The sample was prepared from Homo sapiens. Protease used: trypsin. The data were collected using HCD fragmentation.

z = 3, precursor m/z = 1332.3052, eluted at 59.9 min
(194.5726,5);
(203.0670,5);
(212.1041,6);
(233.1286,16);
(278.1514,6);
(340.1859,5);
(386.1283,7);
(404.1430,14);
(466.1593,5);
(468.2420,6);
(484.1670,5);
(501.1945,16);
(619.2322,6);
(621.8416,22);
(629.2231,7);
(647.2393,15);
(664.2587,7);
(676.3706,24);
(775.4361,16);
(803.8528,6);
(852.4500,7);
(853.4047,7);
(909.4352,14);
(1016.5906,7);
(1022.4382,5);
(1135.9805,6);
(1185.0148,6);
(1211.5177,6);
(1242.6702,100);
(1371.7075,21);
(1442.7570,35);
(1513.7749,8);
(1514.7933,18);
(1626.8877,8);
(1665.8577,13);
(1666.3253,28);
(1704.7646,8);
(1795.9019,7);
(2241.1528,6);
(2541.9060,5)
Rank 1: DSSNPYPNFNFNISHQGDYAVLAAEPELQVGIDIMK at M+1 (prob. 0.50); else DSSNPYPNFNFN[Deamidated]ISHQGDYAVLAAEPELQVGIDIMK (prob. 0.10); else DSSNPYPNFN[Deamidated]FNISHQGDYAVLAAEPELQVGIDIMK (prob. 0.10); else DSSNPYPNFNFNISHQ[Deamidated]GDYAVLAAEPELQVGIDIMK (prob. 0.10)
Organism: Homo sapiens
Precursor neutral mass: 3993.894 Da (M+1 peak)
Peak assignments (best match): 203.0670 b2, 212.1041 int. NP, 278.1514 y2, 340.1859 int. PEL, 386.1283 b4-H2O, 404.1430 b4, 484.1670 b5-NH3, 501.1945 b5, 621.8416 y11++, 647.2393 b6-NH3, 664.2587 b6, 676.3706 y6, 775.4361 y7, 1016.5906 y9, 1022.4382 b9, 1242.6702 y11, 1371.7075 y12, 1442.7570 y13, 1513.7749 y14, 1626.8877 y15, 1665.8577 y30++, 1795.9019 y32++